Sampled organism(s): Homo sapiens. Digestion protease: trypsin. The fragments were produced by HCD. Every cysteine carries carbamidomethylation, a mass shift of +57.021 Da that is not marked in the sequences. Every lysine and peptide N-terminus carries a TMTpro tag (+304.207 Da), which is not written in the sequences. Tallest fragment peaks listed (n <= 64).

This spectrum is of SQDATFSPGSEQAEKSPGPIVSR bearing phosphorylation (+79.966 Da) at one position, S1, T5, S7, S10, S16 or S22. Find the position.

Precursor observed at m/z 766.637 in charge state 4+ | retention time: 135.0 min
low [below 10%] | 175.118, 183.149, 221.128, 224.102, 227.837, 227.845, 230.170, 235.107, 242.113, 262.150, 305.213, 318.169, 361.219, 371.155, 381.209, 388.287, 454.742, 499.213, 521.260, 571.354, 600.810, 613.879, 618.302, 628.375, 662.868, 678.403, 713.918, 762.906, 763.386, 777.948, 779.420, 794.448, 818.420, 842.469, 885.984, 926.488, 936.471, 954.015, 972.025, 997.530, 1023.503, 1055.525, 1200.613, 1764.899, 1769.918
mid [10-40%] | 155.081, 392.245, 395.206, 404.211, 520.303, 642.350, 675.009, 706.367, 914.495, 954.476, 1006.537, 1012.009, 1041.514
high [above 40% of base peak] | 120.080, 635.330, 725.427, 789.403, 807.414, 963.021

So it is S16: SQDATFSPGSEQAEKS(+79.97)PGPIVSR. With the modification on S16 there is a fit to y9(2+) at 662.868 and y11(2+) at 762.906; with it on S10 there is not. Compatible with y2 at 262.150, y5 at 571.354 and y7 at 725.427: S16. Not compatible: S22. Take y16(3+) at 675.009, y16(2+) at 1012.009 and b7 at 1041.514: this evidence fits S16 and not S7.

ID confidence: 0.99
Peak assignments: 120.080 immonium F, 155.081 internal PG, 175.118 y1, 224.102 internal SPG-18, 235.107 internal FS, 242.113 internal SPG, 262.150 y2, 305.213 intact tag, 361.219 y3, 371.155 internal PGSE, 392.245 b1, 499.213 internal PGSEQ, 520.303 b2, 571.354 y5, 613.879 y9-98(2+), 618.302 b3-17, 628.375 y6, 635.330 b3, 662.868 y9(2+), 675.009 y16(3+), 678.403 y10-98(2+), 706.367 b4, 713.918 y11-98(2+), 725.427 y7, 762.906 y11(2+), 777.948 y12-98(2+), 779.420 a5, 789.403 b5-18, 794.448 y8-98, 807.414 b5, 818.420 y12-17(2+), 842.469 y13-98(2+), 885.984 y14-98(2+), 914.495 y15-98(2+), 926.488 a6, 936.471 b6-18, 954.476 b6, 963.021 y16-98(2+), 1006.537 y17-98(2+), 1012.009 y16(2+), 1023.503 b7-18, 1041.514 b7, 1055.525 y17(2+)